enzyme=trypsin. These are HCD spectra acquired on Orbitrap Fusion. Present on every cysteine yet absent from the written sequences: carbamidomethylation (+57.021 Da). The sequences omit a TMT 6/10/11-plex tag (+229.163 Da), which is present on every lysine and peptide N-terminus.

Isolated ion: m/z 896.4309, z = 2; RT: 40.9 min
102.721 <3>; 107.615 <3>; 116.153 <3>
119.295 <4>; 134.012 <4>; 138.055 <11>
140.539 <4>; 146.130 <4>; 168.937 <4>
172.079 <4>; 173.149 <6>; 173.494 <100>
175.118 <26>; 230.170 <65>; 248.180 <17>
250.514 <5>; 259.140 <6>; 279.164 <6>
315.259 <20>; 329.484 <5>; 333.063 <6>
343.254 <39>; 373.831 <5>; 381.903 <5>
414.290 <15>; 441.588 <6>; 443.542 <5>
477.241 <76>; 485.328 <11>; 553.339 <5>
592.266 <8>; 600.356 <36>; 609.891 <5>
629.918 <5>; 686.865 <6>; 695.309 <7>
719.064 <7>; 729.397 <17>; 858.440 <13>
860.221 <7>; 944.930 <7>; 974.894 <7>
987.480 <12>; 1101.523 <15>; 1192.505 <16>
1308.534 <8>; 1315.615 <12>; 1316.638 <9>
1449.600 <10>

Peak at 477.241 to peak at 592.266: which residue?
The match is aspartate (D): gap 115.025, residue mass 115.027.

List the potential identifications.
1) LAADEEENVDSNTR 0.99

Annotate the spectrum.
477.241 (y4), 230.170 (whole tag), 343.254 (b1), 600.356 (b4), 175.118 (y1), 315.259 (a1), 729.397 (b5), 1192.505 (y10), 414.290 (b2), 1101.523 (b8), 858.440 (b6), 987.480 (b7), 1315.615 (b10), 485.328 (b3), 1449.600 (y13), 592.266 (y5), 259.140 (y2-NH3)